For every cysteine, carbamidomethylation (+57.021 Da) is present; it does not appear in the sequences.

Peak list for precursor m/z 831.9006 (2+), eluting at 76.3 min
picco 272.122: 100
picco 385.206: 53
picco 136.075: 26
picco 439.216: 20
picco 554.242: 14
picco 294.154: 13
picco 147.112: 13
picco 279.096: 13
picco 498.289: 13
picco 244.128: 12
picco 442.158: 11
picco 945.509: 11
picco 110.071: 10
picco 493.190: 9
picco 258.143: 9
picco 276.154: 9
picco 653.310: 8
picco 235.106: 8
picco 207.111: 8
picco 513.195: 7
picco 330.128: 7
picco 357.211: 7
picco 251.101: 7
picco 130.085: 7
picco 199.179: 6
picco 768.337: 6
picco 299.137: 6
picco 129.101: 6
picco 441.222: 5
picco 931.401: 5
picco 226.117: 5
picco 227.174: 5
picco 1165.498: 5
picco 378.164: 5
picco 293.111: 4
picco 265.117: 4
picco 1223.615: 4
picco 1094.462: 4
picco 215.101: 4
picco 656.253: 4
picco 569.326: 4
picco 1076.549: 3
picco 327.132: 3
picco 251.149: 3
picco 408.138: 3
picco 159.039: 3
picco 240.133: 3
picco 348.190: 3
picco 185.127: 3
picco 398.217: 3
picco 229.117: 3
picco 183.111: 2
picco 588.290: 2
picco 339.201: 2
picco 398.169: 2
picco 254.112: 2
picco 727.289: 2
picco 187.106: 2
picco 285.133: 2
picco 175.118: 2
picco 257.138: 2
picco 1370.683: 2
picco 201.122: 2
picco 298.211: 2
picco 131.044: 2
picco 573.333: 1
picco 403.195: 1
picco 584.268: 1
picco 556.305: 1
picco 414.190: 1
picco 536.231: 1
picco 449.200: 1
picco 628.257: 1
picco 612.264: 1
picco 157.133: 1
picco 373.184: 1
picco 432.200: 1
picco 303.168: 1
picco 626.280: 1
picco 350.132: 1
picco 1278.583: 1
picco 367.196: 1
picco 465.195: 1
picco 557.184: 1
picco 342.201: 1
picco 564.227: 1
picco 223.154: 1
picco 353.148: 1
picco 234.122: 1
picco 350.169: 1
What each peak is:
129.101 → y1-H2O
130.085 → y1-NH3
131.044 → a1
136.075 → immonium Y
147.112 → y1
157.133 → int IA-CO
159.039 → b1
185.127 → int IA
187.106 → int DV-CO
199.179 → int LL-CO
207.111 → int AY-CO
215.101 → int DV
227.174 → int LL
235.106 → int AY
244.128 → a2
251.101 → int YD-CO
254.112 → b2-H2O
258.143 → y2-H2O
265.117 → int YE-CO
272.122 → b2
276.154 → y2
279.096 → int YD
293.111 → int YE
298.211 → int LIA
299.137 → int YY-CO
327.132 → int YY
330.128 → int DVD
348.190 → int IAY
357.211 → a3
367.196 → b3-H2O
378.164 → int YDV
385.206 → b3
398.169 → int AYY
408.138 → int DYE
439.216 → y3
442.158 → int YYD
493.190 → int YDVD
498.289 → b4
513.195 → int AYYD
536.231 → y4-H2O
554.242 → y4
569.326 → b5
653.310 → y5
768.337 → y6
931.401 → y7
1094.462 → y8
1165.498 → y9
1278.583 → y10
Best hit: [Carbamyl]-DLLIAYYDVDYEK
How sure: high, 99%
Mods: carbamylation on the N-terminus
Explained intensity: 80%
Protein: Protein disulfide-isomerase A3 (PDIA3, P30101)
Species: Homo sapiens
Neutral mass: 1661.787 Da

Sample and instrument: The analysed material came from Homo sapiens. The sample: clinical group: histologically normal; time: adult; material: platelets; extract: basic reversed-phase peptide fractionation; method: basic reversed-phase fractionation, LTQ Orbitrap Velos; fraction: 06. Protein cleavage by trypsin. Tandem mass spectra were obtained by HCD.